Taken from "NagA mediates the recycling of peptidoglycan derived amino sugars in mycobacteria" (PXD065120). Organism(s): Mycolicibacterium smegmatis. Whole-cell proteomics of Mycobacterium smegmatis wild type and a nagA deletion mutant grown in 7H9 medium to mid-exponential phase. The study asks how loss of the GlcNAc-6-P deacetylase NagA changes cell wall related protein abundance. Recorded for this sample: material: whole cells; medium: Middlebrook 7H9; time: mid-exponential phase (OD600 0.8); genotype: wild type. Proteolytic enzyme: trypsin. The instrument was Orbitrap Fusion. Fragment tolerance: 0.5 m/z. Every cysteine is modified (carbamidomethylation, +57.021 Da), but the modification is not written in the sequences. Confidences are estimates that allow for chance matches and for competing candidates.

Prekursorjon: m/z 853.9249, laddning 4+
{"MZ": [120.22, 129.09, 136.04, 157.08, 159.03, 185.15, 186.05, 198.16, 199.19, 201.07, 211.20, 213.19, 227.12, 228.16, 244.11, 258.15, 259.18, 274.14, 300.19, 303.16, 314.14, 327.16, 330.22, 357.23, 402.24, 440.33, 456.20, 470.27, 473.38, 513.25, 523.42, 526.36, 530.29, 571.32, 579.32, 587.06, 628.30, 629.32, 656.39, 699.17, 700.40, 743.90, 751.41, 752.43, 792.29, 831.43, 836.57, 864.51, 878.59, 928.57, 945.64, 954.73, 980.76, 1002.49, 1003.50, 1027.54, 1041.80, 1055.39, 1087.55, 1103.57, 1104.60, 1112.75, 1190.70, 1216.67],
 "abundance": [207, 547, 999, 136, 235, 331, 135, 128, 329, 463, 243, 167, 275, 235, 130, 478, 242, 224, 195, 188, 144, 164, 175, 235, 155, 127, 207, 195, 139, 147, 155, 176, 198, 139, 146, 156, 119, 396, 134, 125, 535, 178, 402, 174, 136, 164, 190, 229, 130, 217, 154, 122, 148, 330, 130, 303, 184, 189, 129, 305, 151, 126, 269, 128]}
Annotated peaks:
ion	m/z
immonium F	120.22
b(2)	129.09
y(1)-H2O	157.08
immonium W	159.03
b(3)	258.15
y(2)	274.14
b(4)	357.23
y(3)	402.24
b(5)	470.27
y(8)++	473.38
y(4)-NH3	513.25
y(4)	530.29
a(6)	628.30
y(5)	629.32
b(6)	656.39
y(6)	700.40
y(7)	831.43
b(14)++	836.57
y(9)	1002.49
y(9) isotope	1003.50
y(10)	1103.57
y(10) isotope	1104.60
y(11)	1216.67
Suggested sequence: GAEVLWEQLHDMDFVNALGALTGNMAVQQVR 99%
Calculated monoisotopic mass: 3411.6704 Da
Precursor mass error: +0.0 ppm
Bond coverage: 16 of 30
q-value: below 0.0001
Precursor neutral mass: 3411.670 Da